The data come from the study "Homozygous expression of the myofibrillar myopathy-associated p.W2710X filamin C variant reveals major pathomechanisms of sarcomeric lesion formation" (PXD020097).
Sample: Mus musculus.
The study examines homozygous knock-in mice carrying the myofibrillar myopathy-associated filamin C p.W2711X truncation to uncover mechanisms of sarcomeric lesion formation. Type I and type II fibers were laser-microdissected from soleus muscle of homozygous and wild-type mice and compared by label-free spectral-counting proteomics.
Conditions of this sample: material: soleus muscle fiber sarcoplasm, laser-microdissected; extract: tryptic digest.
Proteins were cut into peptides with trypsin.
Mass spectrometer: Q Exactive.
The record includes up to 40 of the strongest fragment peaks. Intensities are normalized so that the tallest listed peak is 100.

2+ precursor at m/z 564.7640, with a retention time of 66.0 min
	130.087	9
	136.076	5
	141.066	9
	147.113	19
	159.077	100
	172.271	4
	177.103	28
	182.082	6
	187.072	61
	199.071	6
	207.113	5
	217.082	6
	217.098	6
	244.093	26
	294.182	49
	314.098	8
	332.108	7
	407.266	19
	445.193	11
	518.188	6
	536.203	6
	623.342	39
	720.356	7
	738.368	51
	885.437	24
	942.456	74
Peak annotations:
130.087 → y1-NH3
147.113 → y1
159.077 → a2
187.072 → b2
199.071 → int(SE-H2O)
217.082 → int(SE)
244.093 → b3
294.182 → y2
314.098 → int(DSE-H2O)
332.108 → int(DSE)
407.266 → y3
445.193 → int(DSEI)
623.342 → y5
720.356 → y6-H2O
738.368 → y6
885.437 → y7
942.456 → y8
Best candidate: DAGFDSEIFK [0.99]
PTMs: none | Elemental formula: C51H73N11O18 | Error: -0.1 ppm | Bond coverage: 7 of 9 | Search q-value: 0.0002 | Protein: Myomesin-3 (Myom3, A2ABU4) | Protein positions: 254-263 | Species: Mus musculus | Residues the ladder does not order: D1-A2, S6-E7